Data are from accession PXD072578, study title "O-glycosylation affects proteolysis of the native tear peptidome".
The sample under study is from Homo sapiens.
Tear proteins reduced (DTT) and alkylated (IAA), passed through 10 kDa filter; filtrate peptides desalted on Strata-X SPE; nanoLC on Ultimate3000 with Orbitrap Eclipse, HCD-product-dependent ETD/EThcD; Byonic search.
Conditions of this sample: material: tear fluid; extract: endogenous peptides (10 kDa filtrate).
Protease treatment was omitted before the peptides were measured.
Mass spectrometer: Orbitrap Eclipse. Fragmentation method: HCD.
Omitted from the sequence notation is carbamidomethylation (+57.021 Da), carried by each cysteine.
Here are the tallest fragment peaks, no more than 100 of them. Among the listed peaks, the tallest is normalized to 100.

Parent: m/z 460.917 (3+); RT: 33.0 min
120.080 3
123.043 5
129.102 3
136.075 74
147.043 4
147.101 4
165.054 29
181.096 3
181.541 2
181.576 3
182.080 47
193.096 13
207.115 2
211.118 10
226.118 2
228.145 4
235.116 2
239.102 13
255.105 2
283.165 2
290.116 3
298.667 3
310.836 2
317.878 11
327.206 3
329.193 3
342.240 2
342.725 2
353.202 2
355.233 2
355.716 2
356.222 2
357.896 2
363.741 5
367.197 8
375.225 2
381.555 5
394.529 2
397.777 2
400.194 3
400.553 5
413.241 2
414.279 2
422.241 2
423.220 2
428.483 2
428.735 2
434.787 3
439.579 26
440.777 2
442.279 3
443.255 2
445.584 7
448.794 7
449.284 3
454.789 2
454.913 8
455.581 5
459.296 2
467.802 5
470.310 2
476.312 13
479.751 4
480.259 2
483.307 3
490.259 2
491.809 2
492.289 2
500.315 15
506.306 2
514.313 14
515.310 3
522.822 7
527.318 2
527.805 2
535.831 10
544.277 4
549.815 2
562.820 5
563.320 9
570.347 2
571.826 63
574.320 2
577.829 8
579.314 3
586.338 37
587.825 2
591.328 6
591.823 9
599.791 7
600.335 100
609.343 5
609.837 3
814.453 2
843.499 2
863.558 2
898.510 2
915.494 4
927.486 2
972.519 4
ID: ARTLKRLGMDGY
Confidence in the match: 99%
Modifications: none; Calculated mass: 1379.7344 Da; Bonds covered: 8 of 11; Species: Homo sapiens; Order not shown by the fragments: A1-R2, K5-R6, L7-G8
Assigned peaks: 136.08 is imm. Y, 182.08 is y1, 211.12 is b2-NH3, 228.15 is b2, 239.10 is y2, 329.19 is b3, 355.23 is b6-NH3^2, 363.74 is b6^2, 414.28 is a4, 442.28 is b4, 448.79 is b8^2, 454.91 is parent-H2O^3, 514.31 is b9^2, 562.82 is b10-H2O^2, 563.32 is b10-NH3^2, 571.83 is b10^2, 591.33 is b11-H2O^2, 591.82 is b11-NH3^2, 600.34 is b11^2